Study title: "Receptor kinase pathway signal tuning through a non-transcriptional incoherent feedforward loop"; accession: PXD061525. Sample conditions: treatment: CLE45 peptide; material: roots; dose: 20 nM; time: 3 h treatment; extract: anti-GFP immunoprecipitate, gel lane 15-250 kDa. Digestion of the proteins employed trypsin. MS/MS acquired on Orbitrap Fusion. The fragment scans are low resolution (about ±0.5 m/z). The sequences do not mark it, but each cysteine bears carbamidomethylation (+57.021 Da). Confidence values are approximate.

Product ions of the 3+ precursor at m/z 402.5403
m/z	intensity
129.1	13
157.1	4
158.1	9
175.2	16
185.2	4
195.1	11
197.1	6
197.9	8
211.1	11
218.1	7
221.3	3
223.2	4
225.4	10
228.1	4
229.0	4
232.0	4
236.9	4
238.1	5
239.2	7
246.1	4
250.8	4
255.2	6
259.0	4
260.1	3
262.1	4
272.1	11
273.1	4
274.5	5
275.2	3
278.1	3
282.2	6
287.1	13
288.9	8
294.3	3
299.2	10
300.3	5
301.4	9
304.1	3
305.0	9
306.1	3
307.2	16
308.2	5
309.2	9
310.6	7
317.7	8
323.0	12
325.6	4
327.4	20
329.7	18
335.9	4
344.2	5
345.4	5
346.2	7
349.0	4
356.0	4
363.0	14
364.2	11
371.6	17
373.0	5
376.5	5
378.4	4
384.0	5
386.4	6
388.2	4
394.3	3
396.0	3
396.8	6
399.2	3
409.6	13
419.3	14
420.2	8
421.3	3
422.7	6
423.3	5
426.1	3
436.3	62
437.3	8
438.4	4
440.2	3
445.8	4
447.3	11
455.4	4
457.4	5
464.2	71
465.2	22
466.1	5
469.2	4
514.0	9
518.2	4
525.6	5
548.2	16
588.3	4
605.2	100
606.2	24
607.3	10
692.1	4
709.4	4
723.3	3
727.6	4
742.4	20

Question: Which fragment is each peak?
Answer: {"175.2": "y1 +R", "388.2": "y3 +VN", "548.2": "y4 +C", "605.2": "y5 +G", "742.4": "y6 +H", "371.6": "y6²⁺", "464.2": "b4", "301.4": "b5²⁺ +H", "329.7": "b6²⁺ +G", "409.6": "b7²⁺ +C", "158.1": "y1-NH3", "272.1": "y2-NH3", "309.2": "b3-H2O", "129.1": "a1", "228.1": "a2", "299.2": "a3", "436.3": "a4", "465.2": "b4 isotope", "606.2": "y5 isotope"}

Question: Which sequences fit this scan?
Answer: RVAHHGCVNR
ID confidence: 99%

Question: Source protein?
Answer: Protein HEAT STRESS TOLERANT DWD 1 (HTD1, Q9ZUN8), residues 155 to 164; number of other genes with the same peptide: 2.

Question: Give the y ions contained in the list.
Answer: y1, y3, y4, y5 and y6.

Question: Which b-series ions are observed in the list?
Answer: b4, b5, b6 and b7.

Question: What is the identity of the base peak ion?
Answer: m/z 605.2 is y5: the last 5 residues (GCVNR), charge 1+.